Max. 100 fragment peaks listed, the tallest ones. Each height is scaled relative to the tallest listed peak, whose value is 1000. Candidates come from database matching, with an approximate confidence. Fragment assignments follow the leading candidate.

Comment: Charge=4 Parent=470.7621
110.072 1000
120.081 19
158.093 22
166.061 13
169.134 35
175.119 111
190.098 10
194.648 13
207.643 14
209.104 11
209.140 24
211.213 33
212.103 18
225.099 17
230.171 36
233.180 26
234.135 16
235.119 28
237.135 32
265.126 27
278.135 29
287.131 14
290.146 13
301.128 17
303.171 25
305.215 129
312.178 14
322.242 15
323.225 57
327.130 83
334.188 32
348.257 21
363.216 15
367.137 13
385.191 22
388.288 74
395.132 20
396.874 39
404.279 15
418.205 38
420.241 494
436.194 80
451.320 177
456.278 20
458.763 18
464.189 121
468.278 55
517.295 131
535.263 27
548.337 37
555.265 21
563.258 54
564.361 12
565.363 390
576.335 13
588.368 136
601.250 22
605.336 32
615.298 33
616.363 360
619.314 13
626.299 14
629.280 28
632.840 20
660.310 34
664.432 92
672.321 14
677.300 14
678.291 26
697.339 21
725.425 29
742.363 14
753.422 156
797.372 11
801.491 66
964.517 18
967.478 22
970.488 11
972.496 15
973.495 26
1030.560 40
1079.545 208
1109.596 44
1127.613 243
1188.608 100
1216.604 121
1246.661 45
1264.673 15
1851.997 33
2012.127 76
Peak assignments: Imm-H (110.072), b1 (420.241), y2 (565.363), b3 (616.363), y7 (1127.613), b7 (1079.545), y1 (451.320), b4 (753.422), a3 (588.368), b2 (517.295), whole tag (305.215), b8 (1216.604), internal HPND (464.189), a8 (1188.608), y3 (664.432), internal PND (327.130), y4 (801.491), internal PNDHV (563.258), y8-H2O (1246.661), y7-H2O (1109.596), y6 (1030.560), y2-NH3 (548.337), internal PVHPND (660.310), internal VH (237.135), internal PVH (334.188), a4 (725.425), internal HP (235.119), internal VH-CO (209.140), y8++ (632.840), b6 (964.517), y5++ (458.763), internal PN (212.103), y8 (1264.673), internal PNDHVN (677.300), internal NDH (367.137)
Top candidate: (+304.21)-DPVHPNDHVNK(+304.21) - near certain, 99%
Chemical formula: C70[13C]14H132N20[15N]4O24
Theoretical neutral mass: 1879.0197 Da
Backbone bonds with an ion: 10 of 10
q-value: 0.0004
Protein match: Fumarate hydratase, mitochondrial (LOC103055568, A0A9F2RAL6)
Taxon: Python bivittatus
Measured neutral mass: 1879.019 Da
Residues the ladder does not order: none

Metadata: This sample is of Python bivittatus origin. The study asks how post-prandial cardiac hypertrophy in Burmese pythons regresses during fasting after a meal. Python ventricular tissue from several feeding timepoints (2 pythons per timepoint, 2 preparations per ventricle) was profiled by TMT-based proteomics alongside transcriptomics, and FoxO1 function was tested in cultured cardiomyocytes treated with post-fed python plasma. Experimental condition: material: heart ventricle tissue; mixed: pooled feeding timepoints (TMT multiplex). Proteins were digested with trypsin. The spectra were recorded on Q Exactive HF-X. The peak lists were processed by MaxQuant, which moves fragments of known charge to their 1+ m/z.